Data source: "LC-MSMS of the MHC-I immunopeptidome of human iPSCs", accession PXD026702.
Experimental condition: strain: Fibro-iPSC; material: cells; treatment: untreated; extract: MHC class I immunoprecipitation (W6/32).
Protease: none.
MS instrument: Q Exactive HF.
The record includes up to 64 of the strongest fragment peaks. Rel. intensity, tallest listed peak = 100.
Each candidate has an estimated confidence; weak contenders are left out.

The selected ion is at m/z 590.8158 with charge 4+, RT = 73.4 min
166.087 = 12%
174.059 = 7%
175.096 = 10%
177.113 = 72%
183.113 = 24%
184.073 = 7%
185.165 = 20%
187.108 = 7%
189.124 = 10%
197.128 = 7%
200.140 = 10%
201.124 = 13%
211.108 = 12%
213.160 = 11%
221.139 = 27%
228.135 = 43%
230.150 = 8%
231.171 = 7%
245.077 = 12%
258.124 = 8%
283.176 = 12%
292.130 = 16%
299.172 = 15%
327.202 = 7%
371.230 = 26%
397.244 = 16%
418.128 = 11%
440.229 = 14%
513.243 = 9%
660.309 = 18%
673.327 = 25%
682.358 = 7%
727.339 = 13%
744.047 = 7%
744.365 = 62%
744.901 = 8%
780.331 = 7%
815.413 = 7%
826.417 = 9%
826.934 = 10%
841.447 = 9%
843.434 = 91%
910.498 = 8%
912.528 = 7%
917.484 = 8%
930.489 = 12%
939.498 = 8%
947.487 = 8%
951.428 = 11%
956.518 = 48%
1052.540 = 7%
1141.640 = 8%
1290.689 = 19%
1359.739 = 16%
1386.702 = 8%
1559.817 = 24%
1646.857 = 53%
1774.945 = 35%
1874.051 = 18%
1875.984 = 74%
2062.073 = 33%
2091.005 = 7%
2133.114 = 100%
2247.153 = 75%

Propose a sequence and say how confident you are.
LNAWTKSAEAFGKIVAERPGTN (confidence 99%)

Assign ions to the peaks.
| m/z | ion |
|---|---|
| 185.17 | int(IV-CO) |
| 200.14 | a2 |
| 211.11 | b2-NH3 |
| 213.16 | int(IV) |
| 228.14 | b2 |
| 230.15 | int(TK) |
| 258.12 | int(AW) |
| 299.17 | b3 |
| 440.23 | int(ERPG) |
| 673.33 | y6 |
| 727.34 | y7-NH3 |
| 744.37 | y7 |
| 744.90 | y14^2+ |
| 815.41 | y16-NH3^2+ |
| 843.43 | y8 |
| 939.50 | y9-NH3 |
| 956.52 | y9 |
| 1141.64 | y11 |
| 1359.74 | y13 |
| 1559.82 | y15 |
| 1646.86 | y16 |
| 1774.95 | y17 |
| 1875.98 | y18 |
| 2062.07 | y19 |
| 2133.11 | y20 |
| 2247.15 | y21 |

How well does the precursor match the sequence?
With a calculated m/z of 590.8144, the error comes to +2.4 ppm.